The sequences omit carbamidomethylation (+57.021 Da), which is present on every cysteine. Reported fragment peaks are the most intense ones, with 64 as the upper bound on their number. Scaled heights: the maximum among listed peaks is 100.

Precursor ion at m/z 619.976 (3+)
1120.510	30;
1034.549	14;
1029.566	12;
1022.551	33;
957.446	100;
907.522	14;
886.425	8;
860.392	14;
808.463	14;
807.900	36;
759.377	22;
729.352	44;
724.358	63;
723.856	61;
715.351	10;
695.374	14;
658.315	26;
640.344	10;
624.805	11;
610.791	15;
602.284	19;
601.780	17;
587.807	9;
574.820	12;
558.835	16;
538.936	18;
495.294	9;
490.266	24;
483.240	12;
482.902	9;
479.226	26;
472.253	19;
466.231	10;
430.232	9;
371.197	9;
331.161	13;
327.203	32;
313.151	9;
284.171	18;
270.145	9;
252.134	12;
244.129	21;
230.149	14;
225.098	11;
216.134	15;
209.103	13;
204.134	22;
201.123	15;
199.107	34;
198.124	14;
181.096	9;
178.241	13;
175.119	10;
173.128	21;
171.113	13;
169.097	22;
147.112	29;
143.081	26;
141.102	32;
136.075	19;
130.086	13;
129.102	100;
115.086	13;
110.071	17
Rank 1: AATPAPTKYPMAGETSHK
Assignment confidence: high, 99%
Modifications: none; Monoisotopic mass: 1856.9091 Da; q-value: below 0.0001; Order taken from the database: P6-T7, G13-E14, T15-S16
Peaks accounted for:
1120.510	30 y10;
1034.549	14 ?;
1029.566	12 ?;
1022.551	33 ?;
957.446	100 y9;
907.522	14 ?;
886.425	8 ?;
860.392	14 y8;
808.463	14 ?;
807.900	36 y15^2;
759.377	22 y14^2;
729.352	44 y7;
724.358	63 y13^2 isotope;
723.856	61 y13^2;
715.351	10 ?;
695.374	14 ?;
658.315	26 y6;
640.344	10 ?;
624.805	11 y11^2;
610.791	15 ?;
602.284	19 ?;
601.780	17 ?;
587.807	9 ?;
574.820	12 ?;
558.835	16 ?;
538.936	18 y15^3;
495.294	9 internal PAPTK;
490.266	24 internal PTKY;
483.240	12 ?;
482.902	9 ?;
479.226	26 y9^2;
472.253	19 y4;
466.231	10 ?;
430.232	9 ?;
371.197	9 ?;
331.161	13 ?;
327.203	32 internal PTK;
313.151	9 ?;
284.171	18 y2;
270.145	9 internal ATP;
252.134	12 internal ATP-H2O;
244.129	21 b3;
230.149	14 internal TK;
225.098	11 internal SH;
216.134	15 a3;
209.103	13 ?;
204.134	22 ?;
201.123	15 ?;
199.107	34 internal TP;
198.124	14 ?;
181.096	9 internal TP-H2O;
178.241	13 ?;
175.119	10 ?;
173.128	21 ?;
171.113	13 internal TP-CO;
169.097	22 internal PA;
147.112	29 y1;
143.081	26 b2;
141.102	32 internal PA-CO;
136.075	19 imm(Y);
130.086	13 y1-NH3;
129.102	100 y1-H2O;
115.086	13 a2;
110.071	17 imm(H)
Further peaks fit a co-eluting peptide: SKDVITKFDGK, 2+, precursor 619.34. Ions: y2 204.134, b3 331.161, b4 430.232, y4 466.231, y6 695.374, y8 907.522, y9 1022.551, b9 1034.549

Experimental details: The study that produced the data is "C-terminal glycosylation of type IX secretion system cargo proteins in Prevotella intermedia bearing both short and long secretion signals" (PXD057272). Sample organism: Prevotella intermedia ATCC 25611 = DSM 20706. Sample details: strain: ATCC 25611; medium: brain-heart infusion and tryptic soy broth with hemin, vitamin K and cysteine; time: 24 h growth. Protease: trypsin. The mass spectrometer used for acquisition was Orbitrap Fusion Lumos.